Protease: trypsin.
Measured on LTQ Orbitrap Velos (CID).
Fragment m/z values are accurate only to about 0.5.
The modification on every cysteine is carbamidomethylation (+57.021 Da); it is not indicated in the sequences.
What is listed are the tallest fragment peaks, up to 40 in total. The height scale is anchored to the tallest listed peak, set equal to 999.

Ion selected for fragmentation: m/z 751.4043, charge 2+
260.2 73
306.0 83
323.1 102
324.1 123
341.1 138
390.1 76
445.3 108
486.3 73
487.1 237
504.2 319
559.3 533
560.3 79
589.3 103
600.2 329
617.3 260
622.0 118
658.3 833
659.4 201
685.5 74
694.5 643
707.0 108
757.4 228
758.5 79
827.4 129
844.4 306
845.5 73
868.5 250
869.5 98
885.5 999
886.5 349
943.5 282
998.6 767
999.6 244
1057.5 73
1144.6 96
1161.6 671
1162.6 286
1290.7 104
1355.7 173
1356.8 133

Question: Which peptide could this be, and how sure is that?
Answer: NPEYIQVVNNAIK
Probability correct: 99%

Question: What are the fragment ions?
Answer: 260.2 y2, 323.1 b3-H2O, 324.1 b3-NH3, 341.1 b3, 445.3 y4, 486.3 b4-H2O, 487.1 b4-NH3, 504.2 b4, 559.3 y5, 560.3 y5 isotope, 589.3 a5, 600.2 b5-NH3, 617.3 b5, 658.3 y6, 659.4 y6 isotope, 685.5 y12-H2O++, 694.5 y12++, 757.4 y7, 758.5 y7 isotope, 827.4 b7-NH3, 844.4 b7, 845.5 b7 isotope, 868.5 y8-NH3, 869.5 y8-NH3 isotope, 885.5 y8, 886.5 y8 isotope, 943.5 b8, 998.6 y9, 999.6 y9 isotope, 1057.5 b9, 1144.6 y10-NH3, 1161.6 y10, 1162.6 y10 isotope, 1290.7 y11, 1355.7 b12, 1356.8 b12 isotope

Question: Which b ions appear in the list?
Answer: b3, b4, b5, b7, b8, b9 and b12.